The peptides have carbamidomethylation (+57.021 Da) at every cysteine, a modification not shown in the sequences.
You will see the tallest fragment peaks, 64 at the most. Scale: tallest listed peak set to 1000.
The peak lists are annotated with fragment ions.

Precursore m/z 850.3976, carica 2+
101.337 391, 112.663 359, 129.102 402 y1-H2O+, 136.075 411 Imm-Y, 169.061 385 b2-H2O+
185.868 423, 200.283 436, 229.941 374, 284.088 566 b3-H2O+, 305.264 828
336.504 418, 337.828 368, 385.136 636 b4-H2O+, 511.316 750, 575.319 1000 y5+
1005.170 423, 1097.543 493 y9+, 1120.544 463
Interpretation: EGDTISPFYDPM(ox)IAK
How sure: 60%
Alternatives: something else, probability 40%
Observed mass: 1698.781 Da

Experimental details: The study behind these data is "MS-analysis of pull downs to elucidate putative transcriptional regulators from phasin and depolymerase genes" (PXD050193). In terms of species, the sample is from Cupriavidus necator H16. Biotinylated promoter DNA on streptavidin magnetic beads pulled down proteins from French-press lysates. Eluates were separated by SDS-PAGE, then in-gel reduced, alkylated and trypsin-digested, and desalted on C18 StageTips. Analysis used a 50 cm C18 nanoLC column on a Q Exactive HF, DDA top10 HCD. The protein sample was treated with trypsin for digestion. Source instrument: Q Exactive HF. These are deconvoluted peaks, so an ion of higher charge, the precursor included, can appear at its 1+ m/z.